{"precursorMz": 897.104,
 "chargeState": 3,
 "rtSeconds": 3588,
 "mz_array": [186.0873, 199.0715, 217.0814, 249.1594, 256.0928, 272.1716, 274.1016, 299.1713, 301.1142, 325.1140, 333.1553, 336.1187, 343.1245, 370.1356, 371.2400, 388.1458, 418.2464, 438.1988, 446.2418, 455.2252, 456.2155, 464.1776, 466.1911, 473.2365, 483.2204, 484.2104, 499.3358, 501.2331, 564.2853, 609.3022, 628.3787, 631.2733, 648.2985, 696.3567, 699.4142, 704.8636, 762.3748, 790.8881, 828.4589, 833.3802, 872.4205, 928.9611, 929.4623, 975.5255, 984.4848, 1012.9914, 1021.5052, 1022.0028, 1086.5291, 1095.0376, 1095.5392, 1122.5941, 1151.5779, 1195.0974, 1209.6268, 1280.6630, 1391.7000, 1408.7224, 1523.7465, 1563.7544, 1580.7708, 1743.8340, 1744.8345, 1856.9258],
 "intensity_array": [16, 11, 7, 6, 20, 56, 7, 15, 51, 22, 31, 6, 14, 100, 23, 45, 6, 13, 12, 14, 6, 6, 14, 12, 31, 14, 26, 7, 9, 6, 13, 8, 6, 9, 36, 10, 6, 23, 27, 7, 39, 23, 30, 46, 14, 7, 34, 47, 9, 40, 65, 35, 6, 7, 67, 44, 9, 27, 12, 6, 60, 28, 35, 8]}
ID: (+57.02)-GGESIFGQLYGDQASFFEAEKVPR
Probability: 0.60
Runners-up: GGE(+57.02)SIFGQLYGDQASFFEAEKVPR - 0.10; none of these - 0.30
Observed mass: 2688.290 Da
Labelled peaks (first sequence): 272.1716 y2 +PR, 371.2400 y3 +V, 499.3358 y4 +K, 628.3787 y5 +E, 699.4142 y6 +A, 828.4589 y7 +E, 975.5255 y8 +F, 1122.5941 y9 +F, 1209.6268 y10 +S, 1280.6630 y11 +A, 1408.7224 y12 +Q, 704.8636 y12++, 1523.7465 y13 +D, 762.3748 y13++, 1580.7708 y14 +G, 790.8881 y14++, 1743.8340 y15 +Y, 872.4205 y15++, 1856.9258 y16 +L, 928.9611 y16++, 1021.5052 y18++ +GQ, 1095.0376 y19++ +F, 1151.5779 y20++ +I, 1195.0974 y21++ +S, 301.1142 b3 +(+57.02)-GGE, 388.1458 b4 +S, 501.2331 b5 +I, 648.2985 b6 +F, 833.3802 b8 +GQ, 1391.7000 y12-NH3, 696.3567 y12-NH3++, 1563.7544 y14-NH3, 984.4848 y17-NH3++, 1012.9914 y18-NH3++, 1086.5291 y19-NH3++, 370.1356 b4-H2O, 483.2204 b5-H2O, 473.2365 a5, 186.0873 internal-GQ, 199.0715 internal-ES-H2O, 217.0814 internal-ES, 256.0928 internal-GES-H2O, 274.1016 internal-GES, 299.1713 internal-GQL, 333.1553 internal-FGQ, 336.1187 internal-YGD, 446.2418 internal-IFGQ, 464.1776 internal-YGDQ, 929.4623 y16++ isotope, 1022.0028 y18++ isotope, 1095.5392 y19++ isotope, 1744.8345 y15 isotope

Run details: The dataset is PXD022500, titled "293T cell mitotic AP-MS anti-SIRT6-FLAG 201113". The sample comes from Homo sapiens. Sample conditions: strain: HEK293T; material: cells; treatment: paclitaxel (mitotic arrest); time: mitosis; medium: DMEM with 10% fetal bovine serum; extract: anti-FLAG immunoprecipitation, in-gel digest. Proteins were subjected to digestion with trypsin. Recorded with HCD fragmentation (instrument: Q Exactive HF).